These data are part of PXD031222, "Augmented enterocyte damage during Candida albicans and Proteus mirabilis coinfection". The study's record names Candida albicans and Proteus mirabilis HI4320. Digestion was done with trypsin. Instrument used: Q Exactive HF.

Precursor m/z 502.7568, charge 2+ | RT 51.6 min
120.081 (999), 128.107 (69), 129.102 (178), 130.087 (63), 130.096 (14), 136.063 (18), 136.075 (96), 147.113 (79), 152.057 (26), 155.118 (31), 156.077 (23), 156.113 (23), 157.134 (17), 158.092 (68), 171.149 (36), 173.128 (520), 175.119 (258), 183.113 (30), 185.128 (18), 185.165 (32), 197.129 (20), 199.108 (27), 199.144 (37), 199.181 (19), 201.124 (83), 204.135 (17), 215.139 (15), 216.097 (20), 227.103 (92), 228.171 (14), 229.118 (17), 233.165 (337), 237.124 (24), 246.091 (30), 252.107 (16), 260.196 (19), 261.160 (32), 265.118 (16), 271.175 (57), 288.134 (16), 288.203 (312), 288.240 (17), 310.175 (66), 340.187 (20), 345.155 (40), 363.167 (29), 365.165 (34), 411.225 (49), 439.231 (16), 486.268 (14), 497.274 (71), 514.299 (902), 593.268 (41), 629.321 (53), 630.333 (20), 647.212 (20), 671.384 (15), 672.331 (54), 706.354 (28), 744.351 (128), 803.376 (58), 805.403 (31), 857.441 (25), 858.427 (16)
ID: FIDDPELR
Probability: 99%
Modifications: none
Molecular formula: C45H69N11O15
Bonds covered: 6 of 7
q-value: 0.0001
Taxon: Proteus mirabilis
Order not shown by the fragments: P5-E6
Annotation:
y1: 175.119
y2: 288.203
y4: 514.299
y5: 629.321
y6: 744.351
y7: 857.441
b2: 261.160
y1-NH3: 158.092
y2-NH3: 271.175
y4-NH3: 497.274
a2: 233.165
PE-CO internal: 199.108
ID-CO internal: 201.124
PE internal: 227.103
ID internal: 229.118
PEL internal: 340.187
immonium F: 120.081